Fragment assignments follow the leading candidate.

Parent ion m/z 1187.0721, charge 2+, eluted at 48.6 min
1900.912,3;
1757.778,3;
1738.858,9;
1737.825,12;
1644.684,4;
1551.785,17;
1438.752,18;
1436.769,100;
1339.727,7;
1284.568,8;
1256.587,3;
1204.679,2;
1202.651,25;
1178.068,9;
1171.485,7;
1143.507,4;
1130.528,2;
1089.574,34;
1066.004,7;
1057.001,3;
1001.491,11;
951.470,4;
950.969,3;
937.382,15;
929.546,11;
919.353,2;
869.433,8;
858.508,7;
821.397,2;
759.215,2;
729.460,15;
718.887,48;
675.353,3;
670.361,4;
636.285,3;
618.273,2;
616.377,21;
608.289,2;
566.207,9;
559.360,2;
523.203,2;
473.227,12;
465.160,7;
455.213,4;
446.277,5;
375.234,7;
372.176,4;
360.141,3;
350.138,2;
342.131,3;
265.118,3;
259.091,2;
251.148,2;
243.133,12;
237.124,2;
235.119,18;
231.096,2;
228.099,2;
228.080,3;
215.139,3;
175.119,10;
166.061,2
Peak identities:
* 175.119 = y(1)+ +R
* 375.234 = y(3)+ +SI
* 446.277 = y(4)+ +A
* 559.360 = y(5)+ +L
* 616.377 = y(6)+ +G
* 729.460 = y(7)+ +I
* 858.508 = y(8)+ +E
* 929.546 = y(9)+ +A
* 1089.574 = y(10)+ +C(cam)
* 1202.651 = y(11)+ +L
* 1339.727 = y(12)+ +H
* 670.361 = y(12)++
* 1436.769 = y(13)+ +P
* 718.887 = y(13)++
* 1551.785 = y(14)+ +D
* 1737.825 = y(16)+ +GE
* 869.433 = y(16)++
* 1900.912 = y(17)+ +Y
* 950.969 = y(17)++
* 1001.491 = y(18)++ +T
* 1066.004 = y(19)++ +E
* 1130.528 = y(20)++ +E
* 243.133 = b(2)+ +IE
* 372.176 = b(3)+ +E
* 473.227 = b(4)+ +T
* 636.285 = b(5)+ +Y
* 937.382 = b(8)+ +GED
* 1171.485 = b(10)+ +PH
* 1284.568 = b(11)+ +L
* 1644.684 = b(14)+ +C(cam)AE
* 1757.778 = b(15)+ +I
* 1057.001 = y(19)-H2O++
* 455.213 = b(4)-H2O+
* 618.273 = b(5)-H2O+
* 919.353 = b(8)-H2O+
* 215.139 = a(2)+
* 608.289 = a(5)+
* 1256.587 = a(11)+
* 1178.068 = parent-H2O++
* 231.096 = int(ET)
* 235.119 = int(PH)
* 237.124 = int(TY-CO)
* 251.148 = int(HL)
* 259.091 = int(EE)
* 265.118 = int(TY)
* 342.131 = int(EDP)
* 360.141 = int(EET)
* 465.160 = int(YGED)
* 523.203 = int(EETY)
* 951.470 = y(17)++ M+1
Sequences that fit:
#1 IEETYGEDPHLC(cam)AEIGLASIR, 99%
Modifications: carbamidomethylation on C12
Mass error: -0.9 ppm
Intensity explained: 90%
Bonds covered: 18 of 20
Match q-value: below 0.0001
Organism: Caulobacter vibrioides
Order taken from the database: G6-E7, S19-I20

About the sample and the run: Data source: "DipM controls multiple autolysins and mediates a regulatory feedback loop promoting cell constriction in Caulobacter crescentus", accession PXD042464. The sample material stems from Caulobacter vibrioides. Recorded for this sample: strain: NA1000 derivative; material: cells; extract: anti-FLAG co-immunoprecipitation after formaldehyde crosslinking. Protease used: trypsin. Spectra were acquired by HCD fragmentation; the instrument was Q Exactive Plus.